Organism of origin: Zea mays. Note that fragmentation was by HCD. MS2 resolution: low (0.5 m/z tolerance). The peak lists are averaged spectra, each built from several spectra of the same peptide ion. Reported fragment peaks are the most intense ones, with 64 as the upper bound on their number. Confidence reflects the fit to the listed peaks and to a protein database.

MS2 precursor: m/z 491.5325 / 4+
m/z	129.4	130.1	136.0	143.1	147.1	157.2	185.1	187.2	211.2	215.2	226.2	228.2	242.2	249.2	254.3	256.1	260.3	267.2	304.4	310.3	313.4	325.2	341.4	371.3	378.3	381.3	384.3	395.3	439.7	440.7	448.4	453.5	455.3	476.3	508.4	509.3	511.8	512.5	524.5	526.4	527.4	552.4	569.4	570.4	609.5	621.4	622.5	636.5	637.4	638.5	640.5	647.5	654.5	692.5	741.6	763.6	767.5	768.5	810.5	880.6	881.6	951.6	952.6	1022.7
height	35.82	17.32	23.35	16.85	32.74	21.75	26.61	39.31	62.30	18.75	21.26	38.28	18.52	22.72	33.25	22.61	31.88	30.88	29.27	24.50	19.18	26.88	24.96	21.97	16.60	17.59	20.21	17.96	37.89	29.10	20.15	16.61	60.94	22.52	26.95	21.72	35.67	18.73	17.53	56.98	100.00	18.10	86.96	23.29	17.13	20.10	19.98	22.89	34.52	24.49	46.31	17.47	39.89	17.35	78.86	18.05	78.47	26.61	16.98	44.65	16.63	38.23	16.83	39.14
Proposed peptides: {"ARLNNTGTLAALLQHELK": "99%"}
Matched intensity: 47%
Backbone bonds with an ion: 13 of 17
Residues whose order the peaks leave open: A1-R2, G7-L9, H15-E16
Explained peaks: 147.1 y1, 260.3 y2, 526.4 y4, 654.5 y5, 767.5 y6, 384.3 y6 2+, 880.6 y7, 951.6 y8, 476.3 y8 2+, 1022.7 y9, 511.8 y9 2+, 647.5 y12 2+, 228.2 b2, 341.4 b3, 455.3 b4, 569.4 b5, 130.1 y1-NH3, 371.3 y3-H2O, 508.4 y4-H2O, 211.2 b2-NH3, 810.5 b8-H2O, 313.4 a3, 570.4 b5 iso1, 768.5 y6 iso1, 881.6 y7 iso1, 952.6 y8 iso1